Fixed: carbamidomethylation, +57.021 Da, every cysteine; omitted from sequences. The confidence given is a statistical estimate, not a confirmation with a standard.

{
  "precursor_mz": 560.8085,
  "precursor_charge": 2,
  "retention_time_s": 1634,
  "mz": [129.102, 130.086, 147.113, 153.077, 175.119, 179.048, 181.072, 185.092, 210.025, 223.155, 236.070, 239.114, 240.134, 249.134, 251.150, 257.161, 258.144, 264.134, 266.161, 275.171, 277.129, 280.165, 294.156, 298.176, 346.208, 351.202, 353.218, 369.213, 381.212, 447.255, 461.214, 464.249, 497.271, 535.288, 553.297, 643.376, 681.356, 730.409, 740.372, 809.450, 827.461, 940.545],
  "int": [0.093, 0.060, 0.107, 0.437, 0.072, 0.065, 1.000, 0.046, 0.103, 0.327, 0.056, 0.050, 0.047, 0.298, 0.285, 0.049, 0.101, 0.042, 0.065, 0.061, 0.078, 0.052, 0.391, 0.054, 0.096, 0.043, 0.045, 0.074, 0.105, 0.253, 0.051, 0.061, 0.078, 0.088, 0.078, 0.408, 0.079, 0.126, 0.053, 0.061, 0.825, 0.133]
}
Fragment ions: y1-H2O at 129.102, y1-NH3 at 130.086, y1 at 147.113, a1 at 153.077, b1 at 181.072, internal PS at 185.092, y2-H2O at 257.161, y2-NH3 at 258.144, a2 at 266.161, y2 at 275.171, internal LPS-H2O at 280.165, b2 at 294.156, internal LPS at 298.176, y3 at 346.208, internal PVTA at 369.213, internal PSPV at 381.212, y4 at 447.255, internal PVTAQ at 497.271, internal PSPVTA at 553.297, y6 at 643.376, y7 at 730.409, y8-H2O at 809.450, y8 at 827.461, y9 at 940.545
Proposed sequence: [+43.0058]-HLPSPVTAQK (confidence 99%)
Modified residues: carbamylation on the N-terminus; Formula: C49H81N15O15; Precursor mass error: -1.1 ppm; Explained intensity: 72%; Bond coverage: 8 of 9; Taxon: Homo sapiens; Observed mass: 1119.602 Da; Order taken from the database: P5-V6

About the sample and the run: Species of origin: Homo sapiens. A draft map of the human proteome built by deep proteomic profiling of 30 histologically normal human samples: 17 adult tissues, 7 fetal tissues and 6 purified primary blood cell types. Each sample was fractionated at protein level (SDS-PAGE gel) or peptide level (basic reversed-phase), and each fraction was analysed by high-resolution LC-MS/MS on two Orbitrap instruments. Sample details: clinical group: histologically normal; time: adult; material: CD4+ T cells; extract: basic reversed-phase peptide fractionation; method: basic reversed-phase fractionation, LTQ Orbitrap Elite; fraction: 01. Fragmentation | HCD.